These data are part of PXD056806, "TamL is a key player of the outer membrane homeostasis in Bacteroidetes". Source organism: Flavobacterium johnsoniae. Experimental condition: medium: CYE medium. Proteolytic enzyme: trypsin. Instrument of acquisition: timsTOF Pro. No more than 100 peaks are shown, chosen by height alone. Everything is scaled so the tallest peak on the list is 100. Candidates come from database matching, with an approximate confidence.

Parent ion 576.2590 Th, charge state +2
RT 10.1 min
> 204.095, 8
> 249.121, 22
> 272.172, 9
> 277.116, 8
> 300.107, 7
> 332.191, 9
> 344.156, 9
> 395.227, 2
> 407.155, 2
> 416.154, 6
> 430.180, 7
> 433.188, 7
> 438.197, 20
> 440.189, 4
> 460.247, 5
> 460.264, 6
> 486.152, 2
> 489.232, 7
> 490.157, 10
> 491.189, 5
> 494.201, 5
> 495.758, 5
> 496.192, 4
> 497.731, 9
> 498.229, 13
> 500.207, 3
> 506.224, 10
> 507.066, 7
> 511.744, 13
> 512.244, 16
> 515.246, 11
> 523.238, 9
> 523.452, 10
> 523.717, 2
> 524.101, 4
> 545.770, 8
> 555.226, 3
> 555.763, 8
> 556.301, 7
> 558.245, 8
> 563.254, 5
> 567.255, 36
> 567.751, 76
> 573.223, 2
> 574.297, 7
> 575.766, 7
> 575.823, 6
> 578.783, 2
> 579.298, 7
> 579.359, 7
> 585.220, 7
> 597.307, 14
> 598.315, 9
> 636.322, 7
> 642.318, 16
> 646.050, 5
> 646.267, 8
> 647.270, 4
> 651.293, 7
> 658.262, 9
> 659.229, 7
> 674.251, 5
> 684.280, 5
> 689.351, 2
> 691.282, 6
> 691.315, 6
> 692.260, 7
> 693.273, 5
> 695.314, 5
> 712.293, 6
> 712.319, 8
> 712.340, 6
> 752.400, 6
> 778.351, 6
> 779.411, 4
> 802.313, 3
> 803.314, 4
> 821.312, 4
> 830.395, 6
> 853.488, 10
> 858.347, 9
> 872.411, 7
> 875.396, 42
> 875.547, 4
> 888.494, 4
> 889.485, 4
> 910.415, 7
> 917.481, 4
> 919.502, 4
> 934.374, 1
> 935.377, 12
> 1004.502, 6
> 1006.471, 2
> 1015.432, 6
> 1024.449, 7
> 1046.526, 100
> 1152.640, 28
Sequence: EFYDHQNAK (confidence 0.99)
Modifications: none | Calculated monoisotopic mass: 1150.5043 Da | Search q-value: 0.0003 | Taxon: Flavobacterium johnsoniae | Measured neutral mass: 1150.503 Da | Stretches of unproven order: A8-K9
Interpreted peaks: 249.12 (a2); 277.12 (b2); 332.19 (y3); 416.15 (YDH internal); 438.20 (y7^2); 440.19 (b3); 460.25 (y4); 494.20 (b8-18^2); 511.74 (y8^2); 512.24 (y8^2 isotope); 567.26 (p-18^2); 567.75 (p-17^2); 597.31 (y5); 598.32 (y5 isotope); 674.25 (b5-18); 692.26 (b5); 695.31 (y6-17); 712.34 (y6); 802.31 (b6-18); 803.31 (b6-17); 875.40 (y7); 934.37 (b7)